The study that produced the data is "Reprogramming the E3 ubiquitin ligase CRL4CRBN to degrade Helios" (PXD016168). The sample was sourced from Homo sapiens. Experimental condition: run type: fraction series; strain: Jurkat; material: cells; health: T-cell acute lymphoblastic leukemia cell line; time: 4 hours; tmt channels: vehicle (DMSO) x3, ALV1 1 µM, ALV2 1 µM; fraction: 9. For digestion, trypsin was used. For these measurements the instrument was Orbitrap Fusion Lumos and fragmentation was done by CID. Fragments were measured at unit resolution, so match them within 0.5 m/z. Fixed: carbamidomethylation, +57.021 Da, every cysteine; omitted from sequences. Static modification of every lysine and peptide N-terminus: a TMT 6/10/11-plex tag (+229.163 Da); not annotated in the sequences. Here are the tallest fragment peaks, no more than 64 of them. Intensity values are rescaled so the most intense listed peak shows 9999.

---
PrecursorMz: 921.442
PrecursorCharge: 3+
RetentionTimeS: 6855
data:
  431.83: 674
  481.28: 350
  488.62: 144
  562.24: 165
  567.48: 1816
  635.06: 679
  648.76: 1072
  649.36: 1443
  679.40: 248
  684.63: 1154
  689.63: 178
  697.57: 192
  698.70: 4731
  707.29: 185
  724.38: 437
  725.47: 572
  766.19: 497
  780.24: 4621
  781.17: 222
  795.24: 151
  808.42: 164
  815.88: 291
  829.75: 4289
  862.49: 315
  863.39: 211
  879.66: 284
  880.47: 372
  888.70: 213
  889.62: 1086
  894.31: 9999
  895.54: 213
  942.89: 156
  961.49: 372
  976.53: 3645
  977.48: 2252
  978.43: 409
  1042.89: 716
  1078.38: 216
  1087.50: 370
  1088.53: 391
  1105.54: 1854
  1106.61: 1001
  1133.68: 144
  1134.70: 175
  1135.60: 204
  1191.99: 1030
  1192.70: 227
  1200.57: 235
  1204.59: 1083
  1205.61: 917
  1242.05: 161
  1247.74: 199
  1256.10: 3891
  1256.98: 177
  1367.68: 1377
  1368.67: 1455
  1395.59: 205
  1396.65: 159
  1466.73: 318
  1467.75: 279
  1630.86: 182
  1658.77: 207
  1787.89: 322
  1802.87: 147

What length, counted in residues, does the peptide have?
Length: 22 residues.

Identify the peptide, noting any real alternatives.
{"NSMYHVGDYVYVEPAEANLQPH": "confident"}

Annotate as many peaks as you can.
- y6+, 679.40
- y7+, 808.42
- y9+, 976.53
- y10+, 1105.54
- y11+, 1204.59
- y12+, 1367.68
- y12++, 684.63
- y13+, 1466.73
- y14++, 815.88
- b5++, 431.83
- b6+, 961.49
- b6++, 481.28
- b8++, 567.48
- b9++, 648.76
- b10+, 1395.59
- b10++, 698.70
- b11++, 780.24
- b12++, 829.75
- b13++, 894.31
- b19++, 1191.99
- y10-H2O+, 1087.50
- y10-NH3+, 1088.53
- y9+ 13C, 977.48
- y10+ 13C, 1106.61
- y11+ 13C, 1205.61
- y12+ 13C, 1368.67
- b10+ 13C, 1396.65
- y13+ 13C, 1467.75

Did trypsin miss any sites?
None present.

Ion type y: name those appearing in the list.
y6, y7, y9, y10, y11, y12, y13 and y14.

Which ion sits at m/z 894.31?
That's b13++ at m/z 894.31, in other words the first 13 residues (NSMYHVGDYVYVE), charge 2+.